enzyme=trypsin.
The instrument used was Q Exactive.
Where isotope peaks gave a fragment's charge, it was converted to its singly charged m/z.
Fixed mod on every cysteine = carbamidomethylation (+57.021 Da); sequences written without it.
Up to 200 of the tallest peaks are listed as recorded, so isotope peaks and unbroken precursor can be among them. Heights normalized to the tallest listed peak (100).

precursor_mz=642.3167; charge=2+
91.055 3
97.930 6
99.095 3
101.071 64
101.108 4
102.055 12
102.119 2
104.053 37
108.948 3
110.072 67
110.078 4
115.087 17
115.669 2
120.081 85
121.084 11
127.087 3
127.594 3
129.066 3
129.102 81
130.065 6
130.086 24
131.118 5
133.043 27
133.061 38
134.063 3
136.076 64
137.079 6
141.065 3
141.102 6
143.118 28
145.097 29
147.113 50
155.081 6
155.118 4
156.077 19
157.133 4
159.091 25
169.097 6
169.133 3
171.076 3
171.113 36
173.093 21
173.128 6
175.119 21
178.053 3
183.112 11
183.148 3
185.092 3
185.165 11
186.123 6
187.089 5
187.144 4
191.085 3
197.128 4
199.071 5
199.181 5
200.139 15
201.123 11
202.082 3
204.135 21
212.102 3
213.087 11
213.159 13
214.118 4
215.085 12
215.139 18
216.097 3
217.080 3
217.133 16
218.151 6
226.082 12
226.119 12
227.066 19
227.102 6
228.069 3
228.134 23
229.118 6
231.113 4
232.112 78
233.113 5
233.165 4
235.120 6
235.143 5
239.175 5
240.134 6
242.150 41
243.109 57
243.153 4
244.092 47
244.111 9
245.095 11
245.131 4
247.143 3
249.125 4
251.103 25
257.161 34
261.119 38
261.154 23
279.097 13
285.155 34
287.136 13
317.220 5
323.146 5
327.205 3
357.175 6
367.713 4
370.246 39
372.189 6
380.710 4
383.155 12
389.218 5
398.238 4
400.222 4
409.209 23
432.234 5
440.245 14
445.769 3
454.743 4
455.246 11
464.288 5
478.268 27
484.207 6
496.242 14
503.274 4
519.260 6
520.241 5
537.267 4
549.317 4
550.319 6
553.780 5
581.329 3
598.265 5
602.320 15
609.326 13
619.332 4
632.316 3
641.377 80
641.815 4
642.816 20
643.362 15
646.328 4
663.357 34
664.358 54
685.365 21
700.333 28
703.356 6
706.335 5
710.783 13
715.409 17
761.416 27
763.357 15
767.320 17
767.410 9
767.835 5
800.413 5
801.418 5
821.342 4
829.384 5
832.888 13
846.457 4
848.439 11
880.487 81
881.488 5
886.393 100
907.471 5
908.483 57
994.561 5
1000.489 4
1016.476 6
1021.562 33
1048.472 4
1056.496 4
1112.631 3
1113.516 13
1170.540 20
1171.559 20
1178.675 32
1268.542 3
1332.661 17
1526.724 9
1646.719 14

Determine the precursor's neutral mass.
Neutral mass: 1282.619 Da; formula: (m/z − 1.00728) × 2.

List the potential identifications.
LGGGLGEYQFDK (0.99)

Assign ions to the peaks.
m/z 101.071: immonium Q
m/z 101.108: immonium K
m/z 102.055: immonium E
m/z 120.081: immonium F
m/z 121.084: immonium F iso1
m/z 129.102: y1-H2O
m/z 130.086: y1-NH3
m/z 136.076: immonium Y
m/z 137.079: immonium Y iso1
m/z 143.118: a2
m/z 147.113: y1
m/z 171.113: b2
m/z 200.139: a3
m/z 228.134: b3
m/z 257.161: a4
m/z 285.155: b4
m/z 357.175: internal GLGE
m/z 370.246: a5
m/z 398.238: b5
m/z 409.209: y3
m/z 519.260: y4-H2O
m/z 520.241: y4-NH3
m/z 537.267: y4
m/z 700.333: y5
m/z 829.384: y6
m/z 886.393: y7
m/z 1056.496: y9
m/z 1113.516: y10
m/z 1170.540: y11

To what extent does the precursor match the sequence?
The mass error is -0.4 ppm, as the calculated m/z is 642.3170.